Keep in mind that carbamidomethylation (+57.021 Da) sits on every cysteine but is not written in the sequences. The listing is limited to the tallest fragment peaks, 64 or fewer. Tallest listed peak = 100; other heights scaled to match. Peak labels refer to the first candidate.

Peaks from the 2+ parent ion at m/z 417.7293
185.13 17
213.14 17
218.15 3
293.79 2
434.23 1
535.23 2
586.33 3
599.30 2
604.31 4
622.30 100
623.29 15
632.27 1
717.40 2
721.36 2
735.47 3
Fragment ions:
185.13 a2
213.14 b2
218.15 y2
434.23 y4
535.23 y5
599.30 b6-H2O
604.31 y6-H2O
622.30 y6
623.29 y6 iso1
717.40 y7-H2O
735.47 y7
Possible peptides:
1. VLSTSEAK [0.90]
Modified residues: none
Theoretical neutral mass: 833.4494 Da
Mass error: -6.5 ppm
Share of listed intensity explained: 95%
Residues whose order the peaks leave open: S5-E6, A7-K8

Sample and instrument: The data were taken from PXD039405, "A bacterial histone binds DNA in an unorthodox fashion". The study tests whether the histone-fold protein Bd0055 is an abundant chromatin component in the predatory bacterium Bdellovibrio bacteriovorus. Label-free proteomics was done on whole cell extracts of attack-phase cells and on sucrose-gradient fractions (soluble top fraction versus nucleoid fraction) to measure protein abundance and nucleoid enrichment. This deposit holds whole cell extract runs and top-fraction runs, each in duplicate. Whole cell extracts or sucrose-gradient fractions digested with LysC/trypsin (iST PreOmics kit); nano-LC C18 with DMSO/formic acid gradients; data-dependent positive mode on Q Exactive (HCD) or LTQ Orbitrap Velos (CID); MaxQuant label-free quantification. Sample conditions: organism: Bdellovibrio bacteriovorus; material: cells; extract: sucrose gradient top fraction (soluble cytosolic proteins); method: LTQ Orbitrap Velos, CID, 120 min stepped gradient. The digestion used trypsin. Spectra were acquired by CID fragmentation. Fragment tolerance: 0.5 m/z.